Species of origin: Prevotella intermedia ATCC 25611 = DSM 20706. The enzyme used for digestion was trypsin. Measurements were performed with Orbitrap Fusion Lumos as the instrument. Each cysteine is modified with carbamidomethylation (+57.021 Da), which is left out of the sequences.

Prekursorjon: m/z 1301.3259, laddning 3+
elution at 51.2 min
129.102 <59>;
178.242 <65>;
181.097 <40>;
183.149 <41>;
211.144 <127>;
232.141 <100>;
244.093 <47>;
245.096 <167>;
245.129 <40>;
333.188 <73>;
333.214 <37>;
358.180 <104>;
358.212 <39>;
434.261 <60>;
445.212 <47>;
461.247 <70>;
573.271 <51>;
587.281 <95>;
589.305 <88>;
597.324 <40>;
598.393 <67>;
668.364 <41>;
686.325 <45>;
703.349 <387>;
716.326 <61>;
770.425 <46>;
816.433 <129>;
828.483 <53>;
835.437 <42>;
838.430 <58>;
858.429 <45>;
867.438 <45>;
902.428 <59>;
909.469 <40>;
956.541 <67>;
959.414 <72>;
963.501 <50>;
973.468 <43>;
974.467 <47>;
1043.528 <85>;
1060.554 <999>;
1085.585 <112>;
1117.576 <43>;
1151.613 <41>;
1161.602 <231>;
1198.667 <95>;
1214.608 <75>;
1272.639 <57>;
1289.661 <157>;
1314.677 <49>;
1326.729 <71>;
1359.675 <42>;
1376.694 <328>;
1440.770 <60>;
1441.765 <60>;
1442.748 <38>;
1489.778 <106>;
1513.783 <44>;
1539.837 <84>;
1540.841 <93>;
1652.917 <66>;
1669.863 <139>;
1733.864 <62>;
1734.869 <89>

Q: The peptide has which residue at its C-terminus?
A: Arginine (R)

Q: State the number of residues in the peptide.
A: Length: 35 residues.

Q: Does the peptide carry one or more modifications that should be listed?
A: Yes, it bears oxidation on M22.

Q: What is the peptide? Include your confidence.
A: KVGLTVTEQELQNVLNEGTDPM[Oxidation]LSQTPFINQQTGR
Match probability: 99%

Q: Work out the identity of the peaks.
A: 1060.55 is y9 | 703.35 is y6 | 1376.69 is y12 | 1161.60 is y10 | 245.10 is int. PM[Oxidation] | 1289.66 is y11 | 1669.86 is y15-CH4SO | 816.43 is y7 | 211.14 is b2-NH3 | 1085.59 is b10 | 1489.78 is y13 | 358.18 is int. PM[Oxidation]L | 232.14 is y2 | 1198.67 is b11 | 1540.84 is b14 13C | 1734.87 is y15 13C | 589.31 is y5 | 1043.53 is y9-NH3 | 1539.84 is b14 | 333.19 is y3 | 1326.73 is b12 | 461.25 is y4 | 956.54 is b9 | 598.39 is b6 | 1652.92 is b15 | 1733.86 is y15 | 1441.77 is b13 13C | 1440.77 is b13 | 1272.64 is y11-NH3 | 828.48 is b8 | 573.27 is int. PM[Oxidation]LSQ | 963.50 is y8 | 244.09 is int. NE | 445.21 is int. PM[Oxidation]LS | 770.43 is b14²⁺ | 858.43 is y15-H2O²⁺ | 867.44 is y15²⁺ | 686.33 is y6-NH3 | 835.44 is y15-CH4SO²⁺ | 1359.68 is y12-NH3 | 245.13 is int. PF | 358.21 is int. PFI

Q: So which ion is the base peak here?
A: m/z 1060.554 corresponds to y9, i.e. the last 9 residues (PFINQQTGR), charge 1+.

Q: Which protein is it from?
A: Peptidylprolyl isomerase (CUC04_10135, A0A2G9ID54), residues 106 to 140 (other genes whose proteins hold it: 12).

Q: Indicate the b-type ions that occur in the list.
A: b6, b8, b9, b10, b11, b12, b13, b14 and b15.

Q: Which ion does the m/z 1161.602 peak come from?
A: The ion y10 gives the peak at m/z 1161.602; it corresponds to the last 10 residues (TPFINQQTGR), charge 1+.